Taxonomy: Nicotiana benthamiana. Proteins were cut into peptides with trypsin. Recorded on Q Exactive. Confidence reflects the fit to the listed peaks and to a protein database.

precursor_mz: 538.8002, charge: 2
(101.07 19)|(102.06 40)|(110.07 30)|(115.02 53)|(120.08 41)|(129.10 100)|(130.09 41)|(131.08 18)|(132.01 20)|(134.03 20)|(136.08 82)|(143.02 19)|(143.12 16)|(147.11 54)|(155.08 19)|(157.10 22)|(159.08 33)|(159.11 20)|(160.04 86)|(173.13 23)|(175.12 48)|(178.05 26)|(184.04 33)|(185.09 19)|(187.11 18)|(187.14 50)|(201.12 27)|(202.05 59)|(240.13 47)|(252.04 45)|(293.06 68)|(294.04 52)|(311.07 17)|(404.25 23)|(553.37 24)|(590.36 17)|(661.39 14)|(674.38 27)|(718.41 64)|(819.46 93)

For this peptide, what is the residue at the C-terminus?
K = lysine.

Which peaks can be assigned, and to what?
y1 147.11, y4 404.25, y7 661.39, y8 718.41, y9 819.46, b2 159.08, y1-H2O 129.10, y1-NH3 130.09, b3-H2O 240.13, a2 131.08

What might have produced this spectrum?
ASVTGASVSGLK
Match probability: 99%

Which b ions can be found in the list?
b2.

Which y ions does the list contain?
y1, y4, y7, y8 and y9.